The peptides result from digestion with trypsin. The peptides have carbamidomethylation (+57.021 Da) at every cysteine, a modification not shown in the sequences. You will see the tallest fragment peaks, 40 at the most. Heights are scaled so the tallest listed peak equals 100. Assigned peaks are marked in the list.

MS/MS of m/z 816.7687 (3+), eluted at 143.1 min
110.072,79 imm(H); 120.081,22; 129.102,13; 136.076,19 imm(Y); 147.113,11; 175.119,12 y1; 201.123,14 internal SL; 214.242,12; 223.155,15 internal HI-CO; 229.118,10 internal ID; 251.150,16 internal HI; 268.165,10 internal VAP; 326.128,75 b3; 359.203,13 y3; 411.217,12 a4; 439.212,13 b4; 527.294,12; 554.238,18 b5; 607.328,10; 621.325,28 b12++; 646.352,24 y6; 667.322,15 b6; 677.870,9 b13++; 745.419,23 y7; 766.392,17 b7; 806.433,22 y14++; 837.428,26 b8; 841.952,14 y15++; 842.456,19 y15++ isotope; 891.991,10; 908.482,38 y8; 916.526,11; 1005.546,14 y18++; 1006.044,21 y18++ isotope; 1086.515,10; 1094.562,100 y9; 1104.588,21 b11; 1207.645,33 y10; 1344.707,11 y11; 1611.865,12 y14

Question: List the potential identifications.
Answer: MGHIDLVAPVAHIWYVSSLPSR (confident, 99%)

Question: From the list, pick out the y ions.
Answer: y1, y3, y6, y7, y8, y9, y10, y11, y14, y15 and y18.

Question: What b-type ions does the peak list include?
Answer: b3, b4, b5, b6, b7, b8, b11, b12 and b13.

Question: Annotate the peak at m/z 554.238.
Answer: m/z 554.238 is due to b5, that is, the first 5 residues (MGHID), charge 1+.